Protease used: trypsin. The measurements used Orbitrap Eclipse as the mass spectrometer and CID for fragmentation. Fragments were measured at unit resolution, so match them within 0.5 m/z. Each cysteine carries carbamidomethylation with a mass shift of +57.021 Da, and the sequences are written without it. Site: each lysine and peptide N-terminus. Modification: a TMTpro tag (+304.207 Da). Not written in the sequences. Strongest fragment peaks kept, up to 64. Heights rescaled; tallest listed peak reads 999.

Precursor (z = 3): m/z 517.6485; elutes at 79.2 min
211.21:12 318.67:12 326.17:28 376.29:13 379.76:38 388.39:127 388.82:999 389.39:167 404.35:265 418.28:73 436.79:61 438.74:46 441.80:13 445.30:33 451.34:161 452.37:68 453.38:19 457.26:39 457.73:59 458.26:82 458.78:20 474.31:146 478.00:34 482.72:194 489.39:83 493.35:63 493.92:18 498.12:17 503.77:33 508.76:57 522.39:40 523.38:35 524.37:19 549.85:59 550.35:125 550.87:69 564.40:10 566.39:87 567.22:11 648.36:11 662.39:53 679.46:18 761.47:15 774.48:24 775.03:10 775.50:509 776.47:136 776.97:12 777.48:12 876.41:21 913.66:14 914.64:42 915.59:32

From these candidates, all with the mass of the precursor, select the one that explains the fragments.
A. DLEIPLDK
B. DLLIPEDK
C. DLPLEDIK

Answer: A

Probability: 98%
Fragment ions: 388.82: y4(2+), 775.50: b4, 451.34: y1, 388.39: b4(2+), 566.39: y2, 550.87: b7(2+), 493.35: b6(2+), 445.30: y5(2+), 567.22: y2 iso1